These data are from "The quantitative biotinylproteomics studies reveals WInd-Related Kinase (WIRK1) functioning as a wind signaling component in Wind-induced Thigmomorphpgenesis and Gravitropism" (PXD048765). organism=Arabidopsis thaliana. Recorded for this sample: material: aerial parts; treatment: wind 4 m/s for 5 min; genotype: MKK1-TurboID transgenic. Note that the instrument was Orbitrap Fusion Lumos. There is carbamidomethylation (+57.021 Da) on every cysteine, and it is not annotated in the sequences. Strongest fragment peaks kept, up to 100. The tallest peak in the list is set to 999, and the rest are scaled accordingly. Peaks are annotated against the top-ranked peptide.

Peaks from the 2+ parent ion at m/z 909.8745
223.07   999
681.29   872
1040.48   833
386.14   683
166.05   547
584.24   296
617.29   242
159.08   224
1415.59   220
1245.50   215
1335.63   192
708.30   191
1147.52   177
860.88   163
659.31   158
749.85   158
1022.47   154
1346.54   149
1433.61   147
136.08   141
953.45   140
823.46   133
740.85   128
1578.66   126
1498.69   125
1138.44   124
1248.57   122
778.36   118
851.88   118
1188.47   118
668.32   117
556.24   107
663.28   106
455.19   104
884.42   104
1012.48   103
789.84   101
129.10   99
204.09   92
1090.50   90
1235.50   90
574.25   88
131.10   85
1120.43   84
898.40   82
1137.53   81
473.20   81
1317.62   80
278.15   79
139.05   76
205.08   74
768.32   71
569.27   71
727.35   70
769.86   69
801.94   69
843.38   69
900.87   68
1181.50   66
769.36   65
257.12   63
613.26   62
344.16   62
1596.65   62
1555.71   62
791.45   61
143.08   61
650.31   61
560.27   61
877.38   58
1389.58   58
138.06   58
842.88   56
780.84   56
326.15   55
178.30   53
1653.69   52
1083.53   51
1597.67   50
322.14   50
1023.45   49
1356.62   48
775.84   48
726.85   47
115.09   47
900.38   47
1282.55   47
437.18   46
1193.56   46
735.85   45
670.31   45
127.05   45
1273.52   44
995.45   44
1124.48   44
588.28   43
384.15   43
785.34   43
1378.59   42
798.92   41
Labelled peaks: 166.05 [y(1)]; 223.07 [y(2)]; 386.14 [y(3)]; 584.24 [y(5)]; 681.29 [y(6)]; 768.32 [y(7)]; 1188.47 [y(10)]; 1245.50 [y(11)]; 1346.54 [y(12)]; 143.08 [b(2)]; 257.12 [b(4)]; 344.16 [b(5)]; 473.20 [b(6)]; 574.25 [b(7)]; 884.42 [b(10)]; 1235.50 [b(13)]; 1433.61 [b(15)]; 1653.69 [b(17)]; 159.08 [y(2)-CH4SO]; 322.14 [y(3)-CH4SO]; 617.29 [y(6)-CH4SO]; 663.28 [y(6)-H2O]; 1090.50 [y(10)-H3PO4]; 1124.48 [y(10)-CH4SO]; 1147.52 [y(11)-H3PO4]; 1181.50 [y(11)-CH4SO]; 1248.57 [y(12)-H3PO4]; 1282.55 [y(12)-CH4SO]; 326.15 [b(5)-H2O]; 455.19 [b(6)-H2O]; 556.24 [b(7)-H2O]; 613.26 [b(8)-H2O]; 953.45 [b(11)-H3PO4]; 1040.48 [b(12)-H3PO4]; 1120.43 [b(12)-H2O]; 1137.53 [b(13)-H3PO4]; 569.27 [b(13)-H3PO4++]; 1335.63 [b(15)-H3PO4]; 1415.59 [b(15)-H2O]; 668.32 [b(15)-H3PO4++]; 708.30 [b(15)-H2O++]; 1498.69 [b(16)-H3PO4]; 1578.66 [b(16)-H2O]; 749.85 [b(16)-H3PO4++]; 789.84 [b(16)-H2O++]; 1555.71 [b(17)-H3PO4]; 778.36 [b(17)-H3PO4++]; 115.09 [a(2)]; 860.88 [precursor-H3PO4++]; 900.87 [precursor-H2O++]; 136.08 [Imm-Y]
Likeliest peptide: AAGGSETGPRS[Phospho]SPPTYGM[Oxidation] (75%) / AAGGSETGPRSS[Phospho]PPTYGM[Oxidation] (20%)
The fragments leave the site open.
From protein: Dormancy-associated protein homolog 3 (At1g56220, Q8LD26)
Position in protein: 120-137
Taxon: Arabidopsis thaliana